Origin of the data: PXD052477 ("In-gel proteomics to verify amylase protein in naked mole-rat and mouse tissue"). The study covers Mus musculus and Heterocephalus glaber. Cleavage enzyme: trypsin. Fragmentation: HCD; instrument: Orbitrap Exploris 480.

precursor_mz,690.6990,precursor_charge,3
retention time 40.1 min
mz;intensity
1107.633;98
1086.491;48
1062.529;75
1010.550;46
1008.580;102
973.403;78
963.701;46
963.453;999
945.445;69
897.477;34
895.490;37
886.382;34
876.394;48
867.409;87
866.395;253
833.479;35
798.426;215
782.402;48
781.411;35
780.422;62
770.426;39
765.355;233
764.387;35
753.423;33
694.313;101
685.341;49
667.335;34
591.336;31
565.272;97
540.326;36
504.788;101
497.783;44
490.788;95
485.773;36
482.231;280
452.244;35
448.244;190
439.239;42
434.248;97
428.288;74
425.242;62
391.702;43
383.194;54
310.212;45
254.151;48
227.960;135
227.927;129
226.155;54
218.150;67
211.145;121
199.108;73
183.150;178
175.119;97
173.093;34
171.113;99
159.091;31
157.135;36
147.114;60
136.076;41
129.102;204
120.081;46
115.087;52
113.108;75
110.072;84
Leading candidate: FGKHGGTIPIVPTAEFQDR (prob. 99%)
PTMs: none; Share of listed intensity explained: 63%; Cleavages seen: 10 of 18; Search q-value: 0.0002; Measured neutral mass: 2069.075 Da
Ions assigned:
mz,ion
110.072,Imm-H
120.081,Imm-F
171.113,internal PT-CO
173.093,internal TA
175.119,y1
183.150,internal IP-CO
199.108,internal PT
211.145,internal IP
310.212,internal PIV
439.239,b9-H2O++
448.244,b9++
452.244,b4-H2O
482.231,y8++
504.788,b10++
565.272,y4
667.335,b7-H2O
685.341,b7
694.313,y5
765.355,y6
780.422,b8-H2O
781.411,b8-NH3
798.426,b8
866.395,y7
895.490,b9
945.445,y8-H2O
963.453,y8
1062.529,y9
1107.633,b11